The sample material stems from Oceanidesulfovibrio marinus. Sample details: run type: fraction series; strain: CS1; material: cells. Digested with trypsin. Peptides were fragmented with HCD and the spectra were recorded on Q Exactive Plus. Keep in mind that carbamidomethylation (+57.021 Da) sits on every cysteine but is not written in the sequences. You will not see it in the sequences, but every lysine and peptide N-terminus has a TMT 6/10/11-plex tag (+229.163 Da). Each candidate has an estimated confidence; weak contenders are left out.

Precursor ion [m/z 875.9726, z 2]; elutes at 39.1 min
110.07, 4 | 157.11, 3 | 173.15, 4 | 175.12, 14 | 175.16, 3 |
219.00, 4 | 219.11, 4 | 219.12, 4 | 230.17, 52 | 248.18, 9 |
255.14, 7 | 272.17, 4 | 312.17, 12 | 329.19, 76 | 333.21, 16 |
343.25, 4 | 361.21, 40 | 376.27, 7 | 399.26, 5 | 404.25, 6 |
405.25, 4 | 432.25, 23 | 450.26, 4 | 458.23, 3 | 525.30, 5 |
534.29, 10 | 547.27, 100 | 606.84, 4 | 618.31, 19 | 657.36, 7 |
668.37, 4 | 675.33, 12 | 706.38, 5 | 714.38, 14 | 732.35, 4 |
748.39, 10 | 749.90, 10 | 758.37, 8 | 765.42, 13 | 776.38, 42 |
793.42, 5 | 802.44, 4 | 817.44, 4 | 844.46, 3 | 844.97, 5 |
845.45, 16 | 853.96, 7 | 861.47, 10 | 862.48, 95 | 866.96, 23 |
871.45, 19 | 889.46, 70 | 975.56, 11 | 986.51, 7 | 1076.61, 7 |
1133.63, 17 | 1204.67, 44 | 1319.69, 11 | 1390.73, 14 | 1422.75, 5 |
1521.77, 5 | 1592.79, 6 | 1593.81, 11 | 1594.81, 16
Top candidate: MADAGTLPPPLEGPR
How sure: confident
Formula: C74[13C]4H128N19[15N]O23S
Intensity explained: 84%
Backbone bonds with an ion: 13 of 14
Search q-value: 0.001
Neutral mass: 1749.931 Da
Identified fragments: y1-18 157.11 | y1 175.12 | whole tag 230.17 | y2-17 255.14 | y2 272.17 | y3-17 312.17 | y3 329.19 | a1 333.21 | b1 361.21 | a2 404.25 | int(LPPP) 405.25 | b2 432.25 | y4 458.23 | int(PPPLE) 534.29 | b3 547.27 | b4 618.31 | y6 668.37 | b5 675.33 | y7-17 748.39 | b6-18 758.37 | y7 765.42 | b6 776.38 | y8-18 844.46 | y8-17 845.45 | a7 861.47 | y8 862.48 | precursor-18^2 866.96 | b7-18 871.45 | b7 889.46 | y9 975.56 | b8 986.51 | y10 1076.61 | y11 1133.63 | y12 1204.67 | y13 1319.69 | y14 1390.73 | b12 1422.75